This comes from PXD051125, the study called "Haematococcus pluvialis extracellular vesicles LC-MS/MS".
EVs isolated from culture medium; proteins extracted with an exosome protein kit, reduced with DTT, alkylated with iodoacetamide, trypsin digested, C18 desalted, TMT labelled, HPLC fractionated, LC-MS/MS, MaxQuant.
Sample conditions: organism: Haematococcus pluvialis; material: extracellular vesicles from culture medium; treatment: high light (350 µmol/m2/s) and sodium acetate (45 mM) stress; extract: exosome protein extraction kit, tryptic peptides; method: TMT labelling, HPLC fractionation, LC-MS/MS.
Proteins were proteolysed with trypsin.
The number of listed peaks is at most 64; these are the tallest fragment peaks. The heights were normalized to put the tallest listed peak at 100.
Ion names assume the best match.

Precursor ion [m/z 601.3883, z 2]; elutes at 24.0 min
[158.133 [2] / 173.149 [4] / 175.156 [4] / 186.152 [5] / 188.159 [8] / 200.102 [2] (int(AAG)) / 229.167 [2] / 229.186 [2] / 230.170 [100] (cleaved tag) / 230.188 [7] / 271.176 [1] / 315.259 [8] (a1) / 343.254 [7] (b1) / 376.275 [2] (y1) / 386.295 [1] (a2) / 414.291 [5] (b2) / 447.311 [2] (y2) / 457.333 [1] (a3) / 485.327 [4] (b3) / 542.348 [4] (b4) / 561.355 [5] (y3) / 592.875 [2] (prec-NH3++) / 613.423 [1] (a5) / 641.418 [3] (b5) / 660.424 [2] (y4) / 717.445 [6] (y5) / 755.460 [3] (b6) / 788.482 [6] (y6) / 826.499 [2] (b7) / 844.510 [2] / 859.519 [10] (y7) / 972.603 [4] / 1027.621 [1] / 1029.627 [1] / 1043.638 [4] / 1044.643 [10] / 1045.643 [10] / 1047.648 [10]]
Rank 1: [TMT6plex]-LAAGVNAK[TMT6plex]
Conf.: confident
Modified residues: a TMT 6/10/11-plex tag on the N-terminus and a TMT 6/10/11-plex tag on K8 | Chemical formula: C48[13C]8H98N12[15N]2O14 | Monoisotopic mass: 1200.7596 Da | Mass error: +2.0 ppm | Bond coverage: 7 of 7 | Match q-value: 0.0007 | Order taken from the database: none